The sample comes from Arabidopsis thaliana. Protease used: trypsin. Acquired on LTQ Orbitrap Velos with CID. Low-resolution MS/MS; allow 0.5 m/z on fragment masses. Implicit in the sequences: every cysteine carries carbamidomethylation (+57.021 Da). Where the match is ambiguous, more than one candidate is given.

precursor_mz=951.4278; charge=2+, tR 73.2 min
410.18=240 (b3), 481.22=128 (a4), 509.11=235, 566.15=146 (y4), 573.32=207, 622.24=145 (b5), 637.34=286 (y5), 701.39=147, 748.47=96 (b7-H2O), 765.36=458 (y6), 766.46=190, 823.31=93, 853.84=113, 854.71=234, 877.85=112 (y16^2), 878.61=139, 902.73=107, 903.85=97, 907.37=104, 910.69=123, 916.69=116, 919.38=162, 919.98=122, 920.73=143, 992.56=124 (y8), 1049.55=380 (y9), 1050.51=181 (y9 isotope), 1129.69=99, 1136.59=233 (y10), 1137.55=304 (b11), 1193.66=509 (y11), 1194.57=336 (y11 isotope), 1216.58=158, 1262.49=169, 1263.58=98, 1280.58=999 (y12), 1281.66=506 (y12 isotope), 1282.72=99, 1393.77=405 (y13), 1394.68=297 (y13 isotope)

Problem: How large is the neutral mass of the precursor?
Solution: In daltons, 1900.841, from (m/z − 1.00728) × 2.

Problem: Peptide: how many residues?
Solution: 17 residues in total.

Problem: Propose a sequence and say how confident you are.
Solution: {"FM[Oxidation]DVISGSGNIQADM[Oxidation]ER": "99%"}

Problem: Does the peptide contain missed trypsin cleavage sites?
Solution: Missed cleavages: none.